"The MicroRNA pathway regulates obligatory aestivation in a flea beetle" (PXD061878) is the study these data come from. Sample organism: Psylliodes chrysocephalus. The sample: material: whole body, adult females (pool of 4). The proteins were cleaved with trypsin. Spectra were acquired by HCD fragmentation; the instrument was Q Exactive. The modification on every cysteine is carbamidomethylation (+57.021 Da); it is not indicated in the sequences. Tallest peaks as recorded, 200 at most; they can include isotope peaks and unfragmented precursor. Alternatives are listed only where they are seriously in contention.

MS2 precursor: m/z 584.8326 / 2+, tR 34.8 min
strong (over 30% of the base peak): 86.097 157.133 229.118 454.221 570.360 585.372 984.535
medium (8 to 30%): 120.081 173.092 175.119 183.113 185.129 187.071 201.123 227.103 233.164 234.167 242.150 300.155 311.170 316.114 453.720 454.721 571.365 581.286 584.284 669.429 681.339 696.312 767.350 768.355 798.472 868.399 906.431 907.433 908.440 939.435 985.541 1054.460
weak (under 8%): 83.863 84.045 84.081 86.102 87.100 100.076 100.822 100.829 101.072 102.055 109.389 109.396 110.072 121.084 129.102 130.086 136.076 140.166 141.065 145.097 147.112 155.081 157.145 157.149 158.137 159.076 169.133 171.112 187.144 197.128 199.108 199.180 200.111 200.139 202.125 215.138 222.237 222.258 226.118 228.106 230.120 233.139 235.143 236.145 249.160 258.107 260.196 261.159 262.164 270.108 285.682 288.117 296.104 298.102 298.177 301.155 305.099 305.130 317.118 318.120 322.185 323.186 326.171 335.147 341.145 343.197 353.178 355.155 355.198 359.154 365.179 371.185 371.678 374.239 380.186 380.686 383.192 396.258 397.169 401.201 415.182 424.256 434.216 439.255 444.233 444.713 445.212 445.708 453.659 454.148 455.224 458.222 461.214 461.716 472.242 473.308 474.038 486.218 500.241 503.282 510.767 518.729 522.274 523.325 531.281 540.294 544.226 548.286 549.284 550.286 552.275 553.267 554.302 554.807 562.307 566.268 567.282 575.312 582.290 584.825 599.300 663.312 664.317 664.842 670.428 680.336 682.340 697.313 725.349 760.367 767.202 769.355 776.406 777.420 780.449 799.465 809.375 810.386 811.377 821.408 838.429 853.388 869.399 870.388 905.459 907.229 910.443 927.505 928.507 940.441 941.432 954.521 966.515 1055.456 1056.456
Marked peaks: y1+ (147.112), y2+ (260.196), y3+ (374.239), y4+ (473.308), y5+ (570.360), y5++ (285.682), y6+ (669.429), y7+ (798.472), y8+ (927.505), y9+ (984.535), b2+ (185.129), b3+ (242.150), b6+ (599.300), y1-H2O+ (129.102), y1-NH3+ (130.086), b4-H2O+ (353.178), b8-H2O+ (777.420), a2+ (157.133), int. GEE-H2O (298.102), int. IGE (300.155), int. PVN (311.170), int. GEE (316.114), int. EVP (326.171), int. GEEV (415.182), int. PVNI (424.256), Imm-E-H2O (84.045), Imm-K-NH3 (84.081), Imm-L/I (86.097), Imm-E (102.055), Imm-L/I iso1 (87.100), a2+ iso1 (158.137), int. IGE iso1 (301.155), int. GEE iso1 (317.118), y5+ iso1 (571.365), y6+ iso1 (670.428), y8+ iso1 (928.507), y9+ iso1 (985.541)
Sequences that fit:
1. AIGEEVPVNIK: very strong
Mass error: +0.6 ppm; Share of listed intensity explained: 35%; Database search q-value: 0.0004